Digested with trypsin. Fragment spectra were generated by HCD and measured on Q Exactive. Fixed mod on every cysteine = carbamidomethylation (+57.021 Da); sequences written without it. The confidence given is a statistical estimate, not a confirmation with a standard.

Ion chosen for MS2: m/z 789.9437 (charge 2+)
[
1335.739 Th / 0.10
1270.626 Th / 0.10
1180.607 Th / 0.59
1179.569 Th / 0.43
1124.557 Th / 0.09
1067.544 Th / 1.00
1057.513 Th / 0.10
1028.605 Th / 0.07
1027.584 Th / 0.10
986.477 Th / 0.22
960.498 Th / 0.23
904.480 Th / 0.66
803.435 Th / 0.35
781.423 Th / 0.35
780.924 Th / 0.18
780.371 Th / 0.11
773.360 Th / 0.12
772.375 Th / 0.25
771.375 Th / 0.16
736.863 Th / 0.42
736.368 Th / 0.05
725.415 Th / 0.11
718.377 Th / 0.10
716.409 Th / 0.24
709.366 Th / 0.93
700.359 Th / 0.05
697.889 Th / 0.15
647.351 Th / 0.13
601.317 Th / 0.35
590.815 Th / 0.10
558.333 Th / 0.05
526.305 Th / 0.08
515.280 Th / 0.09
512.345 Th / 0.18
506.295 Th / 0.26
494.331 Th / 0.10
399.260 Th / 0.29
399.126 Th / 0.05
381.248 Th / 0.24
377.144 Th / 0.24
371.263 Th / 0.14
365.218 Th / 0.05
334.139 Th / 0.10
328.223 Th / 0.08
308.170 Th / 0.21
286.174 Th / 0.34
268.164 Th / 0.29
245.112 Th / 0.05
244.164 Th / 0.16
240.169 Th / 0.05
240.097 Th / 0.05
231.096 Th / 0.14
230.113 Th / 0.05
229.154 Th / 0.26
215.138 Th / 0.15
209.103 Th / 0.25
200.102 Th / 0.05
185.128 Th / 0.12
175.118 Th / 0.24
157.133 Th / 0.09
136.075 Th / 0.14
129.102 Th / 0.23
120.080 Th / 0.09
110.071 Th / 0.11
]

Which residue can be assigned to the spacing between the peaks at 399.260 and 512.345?
The separation is 113.085, consistent with leucine or isoleucine (L/I) at residue mass 113.084.

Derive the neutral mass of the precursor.
1577.873 Da, from (m/z − 1.00728) × 2.

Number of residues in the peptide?
The peptide has 15 residues.

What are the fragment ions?
- 244.164: y2+ +PK
- 558.333: y5+ +TGR
- 716.409: y7+ +GT
- 803.435: y8+ +S
- 904.480: y9+ +T
- 1067.544: y10+ +Y
- 590.815: y11++ +I
- 647.351: y12++ +L
- 697.889: y13++ +T
- 185.128: b2+ +LA
- 286.174: b3+ +T
- 399.260: b4+ +L
- 512.345: b5+ +I
- 1335.739: b13+
- 129.102: y1-H2O+
- 268.164: b3-H2O+
- 381.248: b4-H2O+
- 494.331: b5-H2O+
- 157.133: a2+
- 371.263: a4+
- 781.423: p-NH3++
- 328.223: internal-TLI
- 136.075: imm Y

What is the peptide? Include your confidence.
LATLIYTSGTTGRPK
Probability: 0.99

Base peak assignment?
The peak at m/z 1067.544 is the ion y10+, which here means the last 10 residues (YTSGTTGRPK), charge 1+.

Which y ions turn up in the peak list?
y2, y5, y7, y8, y9, y10, y11, y12 and y13.